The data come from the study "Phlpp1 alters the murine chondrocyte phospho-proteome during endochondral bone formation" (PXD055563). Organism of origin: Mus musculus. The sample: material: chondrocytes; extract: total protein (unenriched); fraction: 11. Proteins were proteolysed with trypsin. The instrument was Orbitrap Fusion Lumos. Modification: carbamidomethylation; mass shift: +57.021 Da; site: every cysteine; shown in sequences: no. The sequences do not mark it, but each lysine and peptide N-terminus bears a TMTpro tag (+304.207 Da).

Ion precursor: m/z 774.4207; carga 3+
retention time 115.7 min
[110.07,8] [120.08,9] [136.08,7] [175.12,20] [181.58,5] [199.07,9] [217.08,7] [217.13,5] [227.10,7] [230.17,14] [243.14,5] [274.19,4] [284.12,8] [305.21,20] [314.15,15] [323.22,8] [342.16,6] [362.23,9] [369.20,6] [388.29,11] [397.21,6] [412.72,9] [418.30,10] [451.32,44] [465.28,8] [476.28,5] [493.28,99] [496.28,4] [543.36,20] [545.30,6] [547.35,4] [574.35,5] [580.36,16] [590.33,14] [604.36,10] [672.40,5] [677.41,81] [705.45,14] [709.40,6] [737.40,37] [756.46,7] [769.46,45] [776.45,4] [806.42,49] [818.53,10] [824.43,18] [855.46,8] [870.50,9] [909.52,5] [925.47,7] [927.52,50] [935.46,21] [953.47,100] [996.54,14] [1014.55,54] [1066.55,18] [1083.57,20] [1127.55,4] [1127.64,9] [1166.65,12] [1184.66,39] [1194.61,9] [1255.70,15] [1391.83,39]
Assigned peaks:
m/z 953.47: b6
m/z 493.28: b2
m/z 1014.55: y10
m/z 927.52: y9
m/z 806.42: b5-H2O
m/z 769.46: y7
m/z 1184.66: y12
m/z 737.40: b4
m/z 935.46: b6-H2O
m/z 175.12: y1
m/z 305.21: intact tag
m/z 543.36: y5
m/z 824.43: b5
m/z 1066.55: b7
m/z 1255.70: y13
m/z 590.33: b3
m/z 996.54: y10-H2O
m/z 1166.65: y12-H2O
m/z 362.23: b1
m/z 870.50: y8
m/z 199.07: int SE-H2O
m/z 1127.64: y11
m/z 120.08: Imm-F
m/z 1194.61: b9
m/z 465.28: a2
m/z 284.12: int PEG
m/z 925.47: a6
m/z 227.10: int PE
m/z 217.08: int SE
m/z 397.21: int PEGL
m/z 709.40: a4
m/z 909.52: y9-H2O
m/z 672.40: y6
m/z 274.19: y2
m/z 496.28: int PEGLV
Peptide: GMPFSELAGLSGTPEGLVVR - 99%
Modifications: only the fixed ones | Formula: C97[13C]7H170N24[15N]2O31S | Calculated monoisotopic mass: 2320.2422 Da | Mass error: -0.8 ppm | Observed mass: 2320.240 Da | Stretches of unproven order: G16-V18